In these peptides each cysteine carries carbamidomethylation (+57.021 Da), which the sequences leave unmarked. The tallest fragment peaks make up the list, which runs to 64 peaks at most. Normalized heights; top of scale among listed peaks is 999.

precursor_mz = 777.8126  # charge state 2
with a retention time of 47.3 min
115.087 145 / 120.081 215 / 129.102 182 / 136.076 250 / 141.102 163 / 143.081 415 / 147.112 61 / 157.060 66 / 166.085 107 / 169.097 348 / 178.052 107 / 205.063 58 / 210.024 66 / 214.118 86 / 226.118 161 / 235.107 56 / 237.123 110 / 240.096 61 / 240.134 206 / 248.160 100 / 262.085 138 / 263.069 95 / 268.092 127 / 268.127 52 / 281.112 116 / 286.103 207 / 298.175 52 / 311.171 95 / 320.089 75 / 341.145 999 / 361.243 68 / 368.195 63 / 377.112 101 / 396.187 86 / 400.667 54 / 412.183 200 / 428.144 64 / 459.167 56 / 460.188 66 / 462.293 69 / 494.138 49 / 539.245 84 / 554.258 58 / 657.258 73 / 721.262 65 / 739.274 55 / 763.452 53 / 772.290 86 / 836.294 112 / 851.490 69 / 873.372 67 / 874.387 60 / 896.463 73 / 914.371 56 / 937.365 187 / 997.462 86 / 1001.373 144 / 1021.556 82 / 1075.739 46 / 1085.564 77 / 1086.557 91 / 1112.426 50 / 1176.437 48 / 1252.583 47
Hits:
1. AAAPAGDPTGGM[+15.9949]GGM[+15.9949]DF	90%
Chemical formula: C63H95N17O25S2
Precursor mass error: -1.3 ppm
Explained intensity: 22%
Bonds covered: 7 of 16
Protein match: Chaperonin GroEL 2 (groEL2, A0QQU5)
Position in protein: 525-541
Organism: Mycolicibacterium smegmatis
Observed mass: 1553.611 Da
Peak annotations: a_2 (115.087) | imm(F) (120.081) | b_2 (143.081) | y_1 (166.085) | b_3 (214.118) | y_2 (281.112) | b_4 (311.171) | y_3 (428.144) | b_7 (554.258) | y_8-CH4SO (739.274) | y_10-CH4SO (937.365) | y_10 (1001.373)

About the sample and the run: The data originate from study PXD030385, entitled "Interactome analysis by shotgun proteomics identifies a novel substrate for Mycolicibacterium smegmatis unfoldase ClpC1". The sample was sourced from Mycolicibacterium smegmatis MC2 155. The sample: strain: MC2155; treatment: anti-FLAG co-immunoprecipitation. Proteins were subjected to digestion with trypsin. Note that the instrument was Q Exactive.